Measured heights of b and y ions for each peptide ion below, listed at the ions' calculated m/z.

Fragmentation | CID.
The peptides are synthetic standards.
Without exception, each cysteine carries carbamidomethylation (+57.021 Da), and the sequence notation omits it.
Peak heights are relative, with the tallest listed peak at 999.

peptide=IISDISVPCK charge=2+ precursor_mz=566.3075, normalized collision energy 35
227.175, 184 "b2";
307.143, 10 "y2";
314.207, 23 "b3";
352.194, 1 "y6^2+";
404.196, 616 "y3";
409.707, 1 "y7^2+";
429.234, 93 "b4";
453.223, 22 "y8^2+";
503.265, 138 "y4";
509.766, 10 "y9^2+";
542.318, 172 "b5";
590.297, 296 "y5";
629.350, 71 "b6";
703.381, 67 "y6";
728.419, 206 "b7";
818.408, 56 "y7";
825.472, 4 "b8";
905.440, 999 "y8";
985.502, 22 "b9";
1018.524, 20 "y9"

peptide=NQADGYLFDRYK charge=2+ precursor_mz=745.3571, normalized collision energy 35
243.109, 127 "b2";
310.176, 24 "y2";
314.146, 62 "b3";
421.232, 2 "y6^2+";
429.173, 204 "b4";
466.277, 361 "y3";
486.194, 13 "b5";
531.274, 164 "y8^2+";
581.304, 153 "y4";
588.788, 85 "y9^2+";
590.773, 23 "b10^2+";
624.306, 206 "y10^2+";
649.258, 57 "b6";
672.304, 17 "b11^2+";
688.336, 89 "y11^2+";
728.373, 620 "y5";
762.342, 43 "b7";
841.457, 289 "y6";
909.410, 26 "b8";
1004.520, 75 "y7";
1024.437, 163 "b9";
1061.542, 999 "y8";
1176.568, 390 "y9";
1180.538, 78 "b10";
1247.605, 300 "y10";
1343.601, 79 "b11"

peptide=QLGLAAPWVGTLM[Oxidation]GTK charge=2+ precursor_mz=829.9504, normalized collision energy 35
242.150, 6 "b2";
248.160, 9 "y2";
299.171, 13 "b3";
305.182, 9 "y3";
412.255, 75 "b4";
452.217, 31 "y4";
483.293, 76 "b5";
553.289, 79 "y10^2+";
554.330, 201 "b6";
565.301, 44 "y5";
588.808, 83 "y11^2+";
624.326, 50 "y12^2+";
651.382, 154 "b7";
666.349, 161 "y6";
709.379, 55 "y14^2+";
723.371, 244 "y7";
765.921, 132 "y15^2+";
822.439, 52 "y8";
837.462, 10 "b8";
936.530, 97 "b9";
993.552, 32 "b10";
1008.518, 57 "y9";
1094.599, 139 "b11";
1105.571, 999 "y10";
1176.608, 420 "y11";
1207.683, 42 "b12";
1247.645, 188 "y12";
1354.719, 46 "b13";
1360.729, 25 "y13";
1411.740, 20 "b14";
1417.751, 129 "y14";
1512.788, 97 "b15";
1530.835, 21 "y15"

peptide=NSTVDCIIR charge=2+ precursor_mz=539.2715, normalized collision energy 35
175.119, 136 "y1";
202.082, 378 "b2";
288.203, 194 "y2";
303.130, 116 "b3";
401.287, 102 "y3";
402.198, 153 "b4";
438.734, 107 "y7^2+";
482.250, 289 "y8^2+";
517.225, 267 "b5";
561.318, 229 "y4";
676.345, 999 "y5";
677.256, 395 "b6";
775.413, 910 "y6";
790.340, 93 "b7";
876.461, 867 "y7";
903.424, 160 "b8";
963.493, 17 "y8"

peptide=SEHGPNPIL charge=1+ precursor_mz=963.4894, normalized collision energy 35
342.239, 103 "y3";
354.141, 34 "b3";
411.162, 55 "b4";
456.282, 26 "y4";
508.215, 12 "b5";
553.334, 145 "y5";
610.356, 255 "y6";
622.258, 440 "b6";
719.311, 59 "b7";
747.415, 819 "y7";
832.395, 999 "b8";
876.457, 25 "y8"

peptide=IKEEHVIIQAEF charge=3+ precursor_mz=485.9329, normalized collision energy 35
166.086, 221 "y1";
186.118, 2 "b3^2+";
242.186, 4 "b2";
295.129, 16 "y2";
319.169, 7 "b5^2+";
366.166, 10 "y3";
368.703, 7 "b6^2+";
425.245, 58 "b7^2+";
478.764, 6 "y8^2+";
494.225, 3 "y4";
500.271, 3 "b4";
543.285, 2 "y9^2+";
545.816, 62 "b9^2+";
581.335, 204 "b10^2+";
607.309, 16 "y5";
607.806, 16 "y10^2+";
637.330, 36 "b5";
645.856, 999 "b11^2+";
671.854, 7 "y11^2+";
720.393, 3 "y6";
736.399, 2 "b6";
819.461, 1 "y7";
849.483, 1 "b7";
962.567, 1 "b8";
1161.663, 1 "b10"

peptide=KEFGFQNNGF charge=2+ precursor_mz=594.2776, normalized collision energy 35
166.086, 2 "y1";
223.108, 182 "y2";
258.145, 84 "b2";
305.155, 2 "b5^2+";
337.151, 97 "y3";
369.184, 7 "b6^2+";
405.213, 363 "b3";
426.206, 14 "b7^2+";
451.194, 280 "y4";
462.235, 149 "b4";
483.227, 135 "b8^2+";
511.738, 780 "b9^2+";
579.252, 626 "y5";
609.303, 999 "b5";
726.321, 100 "y6";
737.362, 686 "b6";
783.342, 224 "y7";
851.405, 256 "b7";
930.410, 345 "y8";
965.448, 337 "b8";
1022.469, 229 "b9";
1059.453, 9 "y9"

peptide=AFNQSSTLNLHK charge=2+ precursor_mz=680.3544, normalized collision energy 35
219.113, 64 "b2";
284.172, 126 "y2";
333.156, 65 "b3";
363.219, 20 "y6^2+";
397.256, 116 "y3";
450.251, 29 "y8^2+";
461.214, 158 "b4";
511.299, 275 "y4";
514.280, 124 "y9^2+";
548.246, 192 "b5";
571.302, 982 "y10^2+";
607.302, 89 "b11^2+";
624.383, 170 "y5";
635.278, 105 "b6";
644.836, 372 "y11^2+";
725.430, 273 "y6";
736.326, 28 "b7";
812.462, 630 "y7";
849.410, 52 "b8";
899.495, 999 "y8";
963.453, 91 "b9";
1027.553, 156 "y9";
1076.537, 77 "b10";
1141.596, 176 "y10";
1213.596, 226 "b11"

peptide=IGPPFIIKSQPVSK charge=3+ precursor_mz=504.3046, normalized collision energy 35
147.113, 1 "y1";
167.110, 1 "y3^2+";
171.113, 50 "b2";
215.637, 1 "y4^2+";
234.145, 3 "y2";
268.166, 6 "b3";
323.182, 5 "y6^2+";
333.213, 1 "y3";
365.218, 2 "b4";
387.229, 8 "y7^2+";
430.266, 14 "y4";
433.779, 1 "b8^2+";
443.771, 6 "y8^2+";
500.314, 1 "y9^2+";
512.287, 3 "b5";
541.324, 4 "b10^2+";
558.325, 2 "y5";
573.848, 7 "y10^2+";
589.850, 2 "b11^2+";
622.374, 84 "y11^2+";
625.371, 10 "b6";
639.384, 1 "b12^2+";
645.357, 15 "y6";
670.900, 999 "y12^2+";
682.900, 4 "b13^2+";
699.411, 843 "y13^2+";
738.455, 10 "b7";
773.452, 4 "y7";
866.550, 3 "b8";
886.536, 2 "y8";
953.582, 1 "b9";
999.620, 1 "y9";
1081.641, 1 "b10";
1146.688, 1 "y10";
1243.741, 1 "y11"

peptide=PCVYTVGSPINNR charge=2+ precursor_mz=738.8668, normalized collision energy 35
258.091, 110 "b2";
289.162, 5 "y2";
357.159, 133 "b3";
403.205, 54 "y3";
479.259, 1 "y9^2+";
516.289, 7 "y4";
520.222, 195 "b4";
560.791, 1 "y10^2+";
613.342, 382 "y5";
621.270, 54 "b5";
690.340, 2 "y12^2+";
700.374, 292 "y6";
720.339, 242 "b6";
757.395, 999 "y7";
777.360, 48 "b7";
856.464, 278 "y8";
864.392, 72 "b8";
957.511, 361 "y9";
961.445, 8 "b9";
1074.529, 43 "b10";
1120.575, 319 "y10";
1188.572, 3 "b11";
1219.643, 170 "y11";
1302.615, 9 "b12";
1379.674, 13 "y12"

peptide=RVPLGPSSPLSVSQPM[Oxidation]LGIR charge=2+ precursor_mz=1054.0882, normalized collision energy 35
345.224, 40 "y3";
353.230, 17 "b3";
458.309, 160 "y4";
466.314, 113 "b4";
523.335, 126 "b5";
546.314, 30 "b11^2+";
552.298, 16 "y10^2+";
595.848, 44 "b12^2+";
605.344, 25 "y5";
620.388, 51 "b6";
639.364, 174 "b13^2+";
657.366, 30 "y12^2+";
700.882, 39 "y13^2+";
702.397, 127 "y6";
703.394, 108 "b14^2+";
707.420, 123 "b7";
744.398, 34 "y14^2+";
751.920, 47 "b15^2+";
792.924, 75 "y15^2+";
794.452, 323 "b8";
821.435, 64 "y16^2+";
825.438, 44 "b16^2+";
830.455, 92 "y7";
891.505, 82 "b9";
910.490, 61 "b18^2+";
917.487, 251 "y8";
926.503, 326 "y18^2+";
1016.556, 176 "y9";
1091.621, 185 "b11";
1103.588, 87 "y10";
1190.689, 307 "b12";
1216.672, 23 "y11";
1277.721, 223 "b13";
1313.725, 217 "y12";
1400.757, 78 "y13";
1405.780, 999 "b14";
1487.789, 28 "y14";
1502.833, 23 "b15";
1584.841, 50 "y15";
1641.863, 67 "y16";
1649.868, 64 "b16";
1754.947, 15 "y17";
1762.952, 54 "b17";
1819.974, 23 "b18";
1852.000, 126 "y18";
1933.057, 154 "b19";
1951.068, 28 "y19"